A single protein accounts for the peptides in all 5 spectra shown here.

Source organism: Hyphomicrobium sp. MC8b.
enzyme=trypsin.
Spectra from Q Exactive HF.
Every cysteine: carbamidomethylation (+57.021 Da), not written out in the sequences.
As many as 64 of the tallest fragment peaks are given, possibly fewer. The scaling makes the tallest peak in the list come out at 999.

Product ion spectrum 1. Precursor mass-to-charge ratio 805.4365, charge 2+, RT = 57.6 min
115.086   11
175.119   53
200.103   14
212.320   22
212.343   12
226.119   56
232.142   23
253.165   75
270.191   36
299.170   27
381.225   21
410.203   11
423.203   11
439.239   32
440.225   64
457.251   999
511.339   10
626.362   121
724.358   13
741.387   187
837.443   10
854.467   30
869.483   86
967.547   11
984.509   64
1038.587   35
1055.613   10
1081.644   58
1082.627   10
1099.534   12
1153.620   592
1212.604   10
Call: LRQLDDILADPQGR 0.99
Ion assignments:
mz,ion
175.12,y1
232.14,y2
457.25,y4
869.48,y8
984.51,y9
1099.53,y10
270.19,b2
511.34,b4
626.36,b5
741.39,b6
854.47,b7
967.55,b8
1038.59,b9
1153.62,b10
439.24,y4-H2O
440.23,y4-NH3
253.17,b2-NH3
381.23,b3-NH3
724.36,b6-NH3
837.44,b7-NH3
226.12,int(PQ)

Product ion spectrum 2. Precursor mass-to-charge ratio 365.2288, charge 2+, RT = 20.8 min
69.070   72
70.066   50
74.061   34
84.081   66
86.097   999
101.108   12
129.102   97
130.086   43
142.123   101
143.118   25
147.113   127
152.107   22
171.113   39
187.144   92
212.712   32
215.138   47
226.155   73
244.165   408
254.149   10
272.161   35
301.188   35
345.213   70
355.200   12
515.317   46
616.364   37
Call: ITGITPK 0.99
Ion assignments:
mz,ion
147.11,y1
244.17,y2
345.21,y3
515.32,y5
616.36,y6
215.14,b2
272.16,b3
129.10,y1-H2O
130.09,y1-NH3
226.16,y2-H2O
254.15,b3-H2O
187.14,a2
143.12,int(GI-CO)
171.11,int(GI)
70.07,imm. P
74.06,imm. T
84.08,imm. K-NH3
86.10,imm. L/I
101.11,imm. K

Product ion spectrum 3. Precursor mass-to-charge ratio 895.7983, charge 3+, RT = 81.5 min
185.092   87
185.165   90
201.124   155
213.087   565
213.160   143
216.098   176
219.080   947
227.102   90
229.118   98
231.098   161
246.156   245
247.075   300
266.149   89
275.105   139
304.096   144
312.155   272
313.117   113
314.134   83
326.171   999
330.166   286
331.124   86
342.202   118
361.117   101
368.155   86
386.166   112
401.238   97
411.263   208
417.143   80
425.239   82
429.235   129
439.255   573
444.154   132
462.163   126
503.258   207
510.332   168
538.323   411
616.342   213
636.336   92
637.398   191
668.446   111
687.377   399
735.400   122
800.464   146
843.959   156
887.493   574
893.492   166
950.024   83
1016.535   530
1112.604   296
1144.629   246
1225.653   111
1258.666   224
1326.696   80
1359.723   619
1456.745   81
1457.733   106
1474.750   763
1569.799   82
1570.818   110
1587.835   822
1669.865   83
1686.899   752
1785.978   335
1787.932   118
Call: DMGGTPDLLVVIDTNKESIAIQEAR 0.99
Ion assignments:
mz,ion
246.16,y2
503.26,y4
616.34,y5
687.38,y6
800.46,y7
887.49,y8
1016.54,y9
1144.63,y10
1258.67,y11
1359.72,y12
1474.75,y13
1587.84,y14
1686.90,y15
843.96,y15++
1785.98,y16
893.49,y16++
950.02,y17++
1112.60,y20++
247.08,b2
304.10,b3
361.12,b4
462.16,b5
1669.87,b16
1456.75,y13-H2O
1457.73,y13-NH3
1570.82,y14-NH3
444.15,b5-H2O
219.08,a2
185.09,int(PD-CO)
185.17,int(LV-CO)
201.12,int(SI)
213.09,int(PD)
213.16,int(LV)
216.10,int(TN)
229.12,int(DL)
312.16,int(IDT-H2O)
313.12,int(DTN-H2O)
314.13,int(TPD)
326.17,int(PDL)
330.17,int(IDT)
331.12,int(DTN)
342.20,int(DLL)
429.24,int(VIDT)
439.26,int(PDLL)
538.32,int(PDLLV)

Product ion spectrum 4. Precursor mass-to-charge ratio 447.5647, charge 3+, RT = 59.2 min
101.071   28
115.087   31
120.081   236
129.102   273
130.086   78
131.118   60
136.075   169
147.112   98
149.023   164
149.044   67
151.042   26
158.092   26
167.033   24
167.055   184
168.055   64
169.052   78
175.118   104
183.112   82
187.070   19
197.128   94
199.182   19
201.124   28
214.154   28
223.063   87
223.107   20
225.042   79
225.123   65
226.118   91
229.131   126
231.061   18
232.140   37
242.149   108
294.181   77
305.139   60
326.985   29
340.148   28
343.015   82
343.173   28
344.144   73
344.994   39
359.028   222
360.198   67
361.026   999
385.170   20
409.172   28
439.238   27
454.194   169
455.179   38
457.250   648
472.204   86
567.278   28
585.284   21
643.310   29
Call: QLDDILADPQGR 0.99
Ion assignments:
mz,ion
175.12,y1
232.14,y2
360.20,y3
457.25,y4
229.13,y4++
643.31,y6
242.15,b2
472.20,b4
585.28,b5
158.09,y1-NH3
343.17,y3-NH3
439.24,y4-H2O
225.12,b2-NH3
340.15,b3-NH3
454.19,b4-H2O
455.18,b4-NH3
567.28,b5-H2O
101.07,a1
214.15,a2
344.14,int(LDD)

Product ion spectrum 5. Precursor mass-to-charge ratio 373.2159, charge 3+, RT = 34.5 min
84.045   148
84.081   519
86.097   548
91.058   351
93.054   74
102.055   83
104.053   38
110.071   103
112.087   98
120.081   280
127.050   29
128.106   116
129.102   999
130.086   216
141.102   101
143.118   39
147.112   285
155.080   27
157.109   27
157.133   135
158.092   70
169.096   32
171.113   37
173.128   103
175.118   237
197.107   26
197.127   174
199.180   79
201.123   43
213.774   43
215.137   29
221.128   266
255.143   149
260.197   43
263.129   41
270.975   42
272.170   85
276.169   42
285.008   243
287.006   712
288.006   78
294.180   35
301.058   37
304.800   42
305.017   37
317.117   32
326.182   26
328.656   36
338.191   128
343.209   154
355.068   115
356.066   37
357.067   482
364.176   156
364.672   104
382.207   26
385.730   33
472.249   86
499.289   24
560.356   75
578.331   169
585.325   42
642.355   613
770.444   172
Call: VTFKGIEAPR 0.99
Ion assignments:
mz,ion
175.12,y1
272.17,y2
343.21,y3
472.25,y4
585.33,y5
642.36,y6
770.44,y7
385.73,y7++
201.12,b2
157.11,y1-H2O
158.09,y1-NH3
255.14,y2-NH3
326.18,y3-NH3
173.13,a2
84.05,imm. E-H2O
84.08,imm. K-NH3
86.10,imm. L/I
102.06,imm. E
112.09,imm. R-NH3
120.08,imm. F

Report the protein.
Small ribosomal subunit protein uS2 (rpsB, N0B5J7, Hyphomicrobium denitrificans).

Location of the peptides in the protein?
LRQLDDILADPQGR (116-129), QLDDILADPQGR (118-129), DMGGTPDLLVVIDTNKESIAIQEAR (153-177), VTFKGIEAPR (250-259), ITGITPK (268-274).

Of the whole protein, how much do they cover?
17% of the protein: 56 of 329 residues.